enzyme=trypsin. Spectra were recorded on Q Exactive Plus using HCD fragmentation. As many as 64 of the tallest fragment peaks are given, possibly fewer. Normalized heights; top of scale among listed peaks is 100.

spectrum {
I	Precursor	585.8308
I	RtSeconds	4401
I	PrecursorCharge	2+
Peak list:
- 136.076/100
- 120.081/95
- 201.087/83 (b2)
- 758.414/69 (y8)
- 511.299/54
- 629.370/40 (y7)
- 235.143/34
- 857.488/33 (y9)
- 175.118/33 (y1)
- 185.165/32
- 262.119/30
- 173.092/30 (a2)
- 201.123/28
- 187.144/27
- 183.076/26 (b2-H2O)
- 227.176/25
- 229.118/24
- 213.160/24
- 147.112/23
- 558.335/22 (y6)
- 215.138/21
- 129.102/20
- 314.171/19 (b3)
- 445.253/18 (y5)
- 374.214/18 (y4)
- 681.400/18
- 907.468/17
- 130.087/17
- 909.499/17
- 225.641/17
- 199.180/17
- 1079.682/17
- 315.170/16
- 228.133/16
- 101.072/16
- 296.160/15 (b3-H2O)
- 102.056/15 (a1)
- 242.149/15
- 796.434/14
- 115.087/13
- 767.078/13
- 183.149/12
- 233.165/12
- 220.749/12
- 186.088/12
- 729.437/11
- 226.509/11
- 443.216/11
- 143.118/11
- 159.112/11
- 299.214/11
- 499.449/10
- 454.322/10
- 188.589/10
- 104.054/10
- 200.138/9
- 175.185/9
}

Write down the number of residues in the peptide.
Residue count: 12.

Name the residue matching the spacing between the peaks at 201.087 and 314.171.
Gap 113.084: leucine or isoleucine (L/I), residue mass 113.084.

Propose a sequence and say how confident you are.
EALVEALAAAGR
Est. probability: 99%
Not ruled out: none